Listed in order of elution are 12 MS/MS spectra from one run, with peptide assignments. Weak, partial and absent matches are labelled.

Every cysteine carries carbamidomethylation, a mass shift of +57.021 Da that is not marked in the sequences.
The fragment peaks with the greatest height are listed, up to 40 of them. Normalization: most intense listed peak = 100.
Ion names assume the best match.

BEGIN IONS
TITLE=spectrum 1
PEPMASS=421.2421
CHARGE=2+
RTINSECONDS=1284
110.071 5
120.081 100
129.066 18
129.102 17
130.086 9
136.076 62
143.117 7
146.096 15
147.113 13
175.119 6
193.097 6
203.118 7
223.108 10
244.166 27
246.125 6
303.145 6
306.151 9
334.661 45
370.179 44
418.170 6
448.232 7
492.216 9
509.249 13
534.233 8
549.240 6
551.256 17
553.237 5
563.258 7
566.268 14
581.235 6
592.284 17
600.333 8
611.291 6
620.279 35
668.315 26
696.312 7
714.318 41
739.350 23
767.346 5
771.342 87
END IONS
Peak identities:
244.166  y2
129.066  b2
129.102  y1-H2O
147.113  y1
130.086  y1-NH3
600.333  y5
Leading candidate: AGLEQVPK
Confidence in the match: leaning

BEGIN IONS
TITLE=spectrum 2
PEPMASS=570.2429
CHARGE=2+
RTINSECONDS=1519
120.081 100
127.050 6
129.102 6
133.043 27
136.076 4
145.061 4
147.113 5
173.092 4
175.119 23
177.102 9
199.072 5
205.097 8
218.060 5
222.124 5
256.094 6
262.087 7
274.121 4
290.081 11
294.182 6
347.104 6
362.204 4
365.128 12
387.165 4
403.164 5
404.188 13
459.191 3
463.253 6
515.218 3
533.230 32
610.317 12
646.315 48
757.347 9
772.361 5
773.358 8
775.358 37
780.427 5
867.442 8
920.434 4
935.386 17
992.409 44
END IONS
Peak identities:
120.081  F immonium
646.315  y5
992.409  y8
775.358  y6
533.230  y4
133.043  C(cam) immonium
175.119  y1
935.386  y7
404.188  y3
365.128  b3
290.081  int CE
757.347  y6-H2O
177.102  a2
205.097  b2
262.087  int CE-CO
347.104  int GCE
218.060  int GC
403.164  int CEI
387.165  y3-NH3
459.191  y7-H2O++
515.218  y4-H2O
Leading candidate: FGCEIENN(deam)R
Confidence in the match: fairly confident
Other candidates: FGCEIEN(deam)NR - doubtful
Formula: C46H70N14O18S | Theoretical neutral mass: 1138.4713 Da | Bond coverage: 7 of 8 | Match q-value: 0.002

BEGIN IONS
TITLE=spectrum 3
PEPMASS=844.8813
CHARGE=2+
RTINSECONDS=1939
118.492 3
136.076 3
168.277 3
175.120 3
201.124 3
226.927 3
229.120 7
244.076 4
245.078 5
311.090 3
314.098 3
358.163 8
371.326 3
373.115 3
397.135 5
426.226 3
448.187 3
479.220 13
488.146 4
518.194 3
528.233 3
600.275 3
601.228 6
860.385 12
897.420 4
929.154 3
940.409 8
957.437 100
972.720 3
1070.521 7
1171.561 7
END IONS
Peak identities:
957.437  y7
479.220  y7++
860.385  y6
940.409  y7-NH3
358.163  b3
1070.521  y8
1171.561  y9
229.120  b2
601.228  b5-H2O
245.078  int DE
600.275  y4
201.124  a2
175.120  y1
518.194  b4
136.076  Y immonium
Leading candidate: IDECTIPPYCHQR
Confidence in the match: confident
Formula: C71H109N21O23S2 | Theoretical neutral mass: 1687.7447 Da | Bond coverage: 8 of 12 | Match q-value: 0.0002 | Termini: one end was not made by the enzyme

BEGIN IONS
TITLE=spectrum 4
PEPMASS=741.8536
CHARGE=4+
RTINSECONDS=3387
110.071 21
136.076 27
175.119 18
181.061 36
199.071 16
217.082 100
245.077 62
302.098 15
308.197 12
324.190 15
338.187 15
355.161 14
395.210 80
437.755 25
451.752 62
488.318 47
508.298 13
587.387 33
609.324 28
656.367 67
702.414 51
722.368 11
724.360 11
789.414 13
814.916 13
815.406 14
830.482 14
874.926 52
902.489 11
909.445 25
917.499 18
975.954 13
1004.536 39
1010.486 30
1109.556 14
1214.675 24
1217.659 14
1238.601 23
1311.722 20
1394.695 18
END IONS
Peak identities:
217.082  a2
656.367  y12++
245.077  b2
702.414  y6
488.318  y4
1004.536  y9
587.387  y5
136.076  Y immonium
1214.675  y11
110.071  H immonium
1311.722  y12
175.119  y1
917.499  y8
302.098  b3
308.197  int PPI
Leading candidate: DEGTYTCALHHSGHSPPISSQN(deam)VTVLR
Confidence in the match: fairly confident
Formula: C125H194N38O44S | Theoretical neutral mass: 2963.3832 Da | Bond coverage: 10 of 26 | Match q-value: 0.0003

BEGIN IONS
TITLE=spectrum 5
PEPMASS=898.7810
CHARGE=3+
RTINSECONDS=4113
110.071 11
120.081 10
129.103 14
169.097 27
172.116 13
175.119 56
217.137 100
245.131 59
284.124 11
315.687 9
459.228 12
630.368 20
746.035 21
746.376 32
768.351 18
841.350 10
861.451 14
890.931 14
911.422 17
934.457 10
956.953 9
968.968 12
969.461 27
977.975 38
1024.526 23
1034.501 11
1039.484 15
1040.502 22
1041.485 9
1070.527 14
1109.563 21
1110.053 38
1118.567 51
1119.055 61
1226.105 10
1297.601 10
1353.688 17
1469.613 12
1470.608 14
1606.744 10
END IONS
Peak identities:
217.137  a2
245.131  b2
175.119  y1
1118.567  y21++
1110.053  y21-NH3++
977.975  y18++
169.097  int PA
969.461  y18-NH3++
1040.502  b11-H2O
1109.563  y21-H2O++
630.368  y5
890.931  y16++
459.228  b4
968.968  y18-H2O++
284.124  int DPA
1034.501  y19++
934.457  y17++
315.687  y5++
Leading candidate: MIVDPAISSSGPAGSYRPYDEGLRR
Confidence in the match: fairly confident
Formula: C116H184N34O38S | Theoretical neutral mass: 2693.3231 Da | Bond coverage: 8 of 24 | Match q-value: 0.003 | Termini: one end was not made by the enzyme

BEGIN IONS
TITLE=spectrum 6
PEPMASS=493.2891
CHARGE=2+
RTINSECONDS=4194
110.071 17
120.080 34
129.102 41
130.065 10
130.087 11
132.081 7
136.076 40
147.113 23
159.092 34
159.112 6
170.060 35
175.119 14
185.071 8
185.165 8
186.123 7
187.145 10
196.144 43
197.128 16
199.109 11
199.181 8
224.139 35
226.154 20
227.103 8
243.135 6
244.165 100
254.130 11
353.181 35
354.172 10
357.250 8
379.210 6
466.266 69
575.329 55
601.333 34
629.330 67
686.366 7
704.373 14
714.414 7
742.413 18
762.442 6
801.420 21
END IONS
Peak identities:
244.165  y2
466.266  b4
629.330  b5
129.102  y1-H2O
136.076  Y immonium
224.139  b2-H2O
353.181  b3
601.333  a5
147.113  y1
226.154  y2-H2O
742.413  b6
130.087  y1-NH3
357.250  y3
714.414  a6
Leading candidate: QLE(-h2o)LYLPK
Confidence in the match: tentative

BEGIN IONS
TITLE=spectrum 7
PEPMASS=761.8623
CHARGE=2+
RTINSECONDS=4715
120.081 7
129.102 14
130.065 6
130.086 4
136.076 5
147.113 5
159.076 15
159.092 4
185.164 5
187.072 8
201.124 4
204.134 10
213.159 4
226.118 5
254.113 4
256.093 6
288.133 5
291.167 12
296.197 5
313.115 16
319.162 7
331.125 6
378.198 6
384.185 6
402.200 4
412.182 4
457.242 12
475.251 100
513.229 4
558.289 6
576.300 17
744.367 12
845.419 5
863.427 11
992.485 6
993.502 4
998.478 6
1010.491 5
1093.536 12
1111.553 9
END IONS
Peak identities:
475.251  y5
576.300  y6
313.115  b4-H2O
159.076  a2
129.102  y1-H2O
1093.536  y10
291.167  y3
457.242  y5-H2O
744.367  y7-H2O
863.427  y8
204.134  y2
187.072  b2
120.081  F immonium
256.093  b3-H2O
331.125  b4
378.198  y4
992.485  y9-H2O
558.289  y6-H2O
147.113  y1
845.419  y8-H2O
1010.491  y9
288.133  int TW
130.086  y1-NH3
513.229  b6
412.182  b5-H2O
159.092  W immonium
Leading candidate: DASGVT(-h2o)FTWTPSSGK
Confidence in the match: tentative
Other candidates: DASGVTFTWT(-h2o)PSSGK - doubtful; DASGVTFT(-h2o)WTPSSGK - doubtful

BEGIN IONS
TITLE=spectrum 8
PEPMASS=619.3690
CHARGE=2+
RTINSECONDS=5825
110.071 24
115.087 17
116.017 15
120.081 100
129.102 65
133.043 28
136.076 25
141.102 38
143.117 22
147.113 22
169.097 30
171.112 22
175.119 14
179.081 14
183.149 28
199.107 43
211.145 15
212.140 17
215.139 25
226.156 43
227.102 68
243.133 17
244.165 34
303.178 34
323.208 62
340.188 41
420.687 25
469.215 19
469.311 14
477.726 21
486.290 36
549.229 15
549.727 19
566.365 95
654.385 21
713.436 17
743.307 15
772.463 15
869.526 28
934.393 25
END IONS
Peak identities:
129.102  y1-H2O
869.526  y7
171.112  b2
143.117  a2
147.113  y1
772.463  y6
Leading candidate: GIPTPVLIWNK
Confidence in the match: leaning

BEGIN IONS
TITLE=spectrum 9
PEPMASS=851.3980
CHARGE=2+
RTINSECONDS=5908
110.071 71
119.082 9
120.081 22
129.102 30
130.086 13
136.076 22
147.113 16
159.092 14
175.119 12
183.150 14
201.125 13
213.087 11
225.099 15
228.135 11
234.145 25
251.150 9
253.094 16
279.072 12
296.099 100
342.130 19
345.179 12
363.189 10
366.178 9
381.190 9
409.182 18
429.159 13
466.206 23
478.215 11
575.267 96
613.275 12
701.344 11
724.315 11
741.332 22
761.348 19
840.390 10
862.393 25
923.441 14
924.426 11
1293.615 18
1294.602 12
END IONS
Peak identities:
296.099  b2
575.267  y5
110.071  H immonium
129.102  y1-H2O
862.393  y7
234.145  y2
466.206  b4
741.332  b6
120.081  F immonium
342.130  int PDE
761.348  y6
409.182  b3
1293.615  y11
147.113  y1
923.441  b8-H2O
159.092  W immonium
130.086  y1-NH3
429.159  int PDES
201.125  int VT
345.179  y3-H2O
613.275  b5
213.087  int PD
478.215  y4
924.426  b8-NH3
228.135  int QV
363.189  y3
251.150  int HL
381.190  a3
Leading candidate: (carb)-DHLGFQVTWPDESK
Confidence in the match: fairly confident
Formula: C76H108N20O25 | Theoretical neutral mass: 1700.7794 Da | Bond coverage: 12 of 13 | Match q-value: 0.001

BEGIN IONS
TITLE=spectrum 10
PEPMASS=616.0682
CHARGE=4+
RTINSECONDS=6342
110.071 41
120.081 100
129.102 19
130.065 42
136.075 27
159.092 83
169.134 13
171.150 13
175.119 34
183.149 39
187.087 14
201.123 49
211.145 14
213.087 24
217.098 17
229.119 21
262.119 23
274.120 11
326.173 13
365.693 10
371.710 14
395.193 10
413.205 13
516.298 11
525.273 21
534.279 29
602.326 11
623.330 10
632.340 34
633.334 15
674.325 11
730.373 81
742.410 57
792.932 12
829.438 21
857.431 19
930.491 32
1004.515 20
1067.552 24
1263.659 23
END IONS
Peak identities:
120.081  F immonium
159.092  W immonium
730.373  y6
201.123  int IS
110.071  H immonium
183.149  int PI-CO
175.119  y1
632.340  y11++
930.491  y8
534.279  y9++
213.087  int PN(deam)
1067.552  y9
1263.659  y11
262.119  b2
525.273  y9-H2O++
829.438  y7
229.119  int N(deam)I
857.431  b15-H2O++
211.145  int PI
326.173  int PN(deam)I
413.205  int PN(deam)IS
792.932  y14-NH3++
674.325  b6
274.120  int SW
623.330  y11-H2O++
365.693  y6++
Leading candidate: FNPN(deam)ISWQPIPVHTVPITEDR
Confidence in the match: leaning
Other candidates: FNPNISWQ(deam)PIPVHTVPITEDR - doubtful; FN(deam)PNISWQPIPVHTVPITEDR - doubtful

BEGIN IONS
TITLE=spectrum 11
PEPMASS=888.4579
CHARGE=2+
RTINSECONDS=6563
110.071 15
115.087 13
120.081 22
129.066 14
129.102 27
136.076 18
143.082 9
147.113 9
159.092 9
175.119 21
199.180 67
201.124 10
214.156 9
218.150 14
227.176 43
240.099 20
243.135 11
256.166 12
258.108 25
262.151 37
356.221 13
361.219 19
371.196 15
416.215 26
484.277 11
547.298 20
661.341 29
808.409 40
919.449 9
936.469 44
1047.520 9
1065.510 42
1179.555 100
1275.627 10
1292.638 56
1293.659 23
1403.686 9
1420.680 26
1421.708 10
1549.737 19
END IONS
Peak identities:
1179.555  y9
199.180  a2
1292.638  y10
936.469  y7
227.176  b2
1065.510  y8
808.409  y6
262.151  y2
661.341  y5
258.108  int EQ
120.081  F immonium
175.119  y1
547.298  y4
240.099  int EQ-H2O
1549.737  y12
361.219  y3
371.196  int LEQ
356.221  b3
484.277  b4
243.135  int LE
919.449  y7-NH3
159.092  W immonium
Leading candidate: LLEQLNEQFNWVSR
Confidence in the match: confident
Formula: C80H122N22O24 | Theoretical neutral mass: 1774.9002 Da | Bond coverage: 12 of 13 | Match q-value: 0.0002 | Termini: one end was not made by the enzyme

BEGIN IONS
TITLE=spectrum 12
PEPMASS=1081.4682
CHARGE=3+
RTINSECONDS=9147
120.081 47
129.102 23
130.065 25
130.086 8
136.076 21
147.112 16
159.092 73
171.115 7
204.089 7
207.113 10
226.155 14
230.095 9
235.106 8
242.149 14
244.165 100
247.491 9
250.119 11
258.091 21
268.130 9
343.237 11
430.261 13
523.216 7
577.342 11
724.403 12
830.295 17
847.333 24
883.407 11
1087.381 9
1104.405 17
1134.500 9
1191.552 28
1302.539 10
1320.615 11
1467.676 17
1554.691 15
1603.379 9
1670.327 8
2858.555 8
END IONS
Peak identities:
244.165  y2
159.092  W immonium
120.081  F immonium
1191.552  y10
847.333  b7
129.102  y1-H2O
258.091  int PC
136.076  Y immonium
1104.405  b9
1467.676  y12
830.295  b7-NH3
147.112  y1
1554.691  y13
242.149  b2
226.155  y2-H2O
430.261  y4
724.403  y6
1320.615  y11
343.237  y3
577.342  y5
207.113  int SF-CO
1087.381  b9-NH3
230.095  int PC-CO
235.106  int SF
130.086  y1-NH3
Leading candidate: LQNN(deam)SCEPCPTSWLSFEGSCYFFSVPK
Confidence in the match: tentative
Other candidates: LQN(deam)NSCEPCPTSWLSFEGSCYFFSVPK - tentative

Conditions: The sample derives from Homo sapiens. The sample: material: urine; method: Orbitrap Exploris 480, FAIMS 3 compensation voltages, 180 min gradient. Proteolysis: trypsin. Fragmentation used: HCD.